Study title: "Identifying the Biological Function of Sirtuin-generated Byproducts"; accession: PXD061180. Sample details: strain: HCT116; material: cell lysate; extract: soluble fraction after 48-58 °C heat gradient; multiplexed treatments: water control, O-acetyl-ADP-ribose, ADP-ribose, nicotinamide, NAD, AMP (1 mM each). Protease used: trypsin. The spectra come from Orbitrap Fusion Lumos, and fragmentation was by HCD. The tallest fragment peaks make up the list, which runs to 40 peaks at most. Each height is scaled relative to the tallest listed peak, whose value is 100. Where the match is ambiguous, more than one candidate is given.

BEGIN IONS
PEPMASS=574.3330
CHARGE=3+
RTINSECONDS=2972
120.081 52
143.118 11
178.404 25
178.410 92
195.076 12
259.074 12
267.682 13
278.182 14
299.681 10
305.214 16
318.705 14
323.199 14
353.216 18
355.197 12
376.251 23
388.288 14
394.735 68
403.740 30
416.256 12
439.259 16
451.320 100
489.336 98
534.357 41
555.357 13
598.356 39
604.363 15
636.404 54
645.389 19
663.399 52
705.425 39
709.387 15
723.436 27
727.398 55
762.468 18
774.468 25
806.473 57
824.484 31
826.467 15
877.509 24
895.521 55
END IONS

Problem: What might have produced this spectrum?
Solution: (tmtpro)-ALFSTAVEM(ox)K(tmtpro)
ID confidence: almost certain, 99%

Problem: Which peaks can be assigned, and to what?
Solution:
y(1)	451.32
b(2)	489.34
b(5)-H2O	806.47
b(6)	895.52
y(3)	727.40
b(3)	636.40
y(3)-CH4SO	663.40
Imm-F	120.08
y(2)-CH4SO	534.36
y(2)	598.36
b(4)-H2O	705.43
b(5)	824.48
b(4)	723.44
b(6)-H2O	877.51
b(1)	376.25
y(4)-CH4SO	762.47
whole tag	305.21
y(3)-H2O	709.39
y(4)	826.47
y(2)-CH4SO 2+	267.68
y(3)-H2O 2+	355.20
y(2) 2+	299.68

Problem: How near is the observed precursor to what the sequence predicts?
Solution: The mass error is +2.6 ppm, as the calculated m/z is 574.3315.

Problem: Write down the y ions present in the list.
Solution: y1, y2, y3 and y4.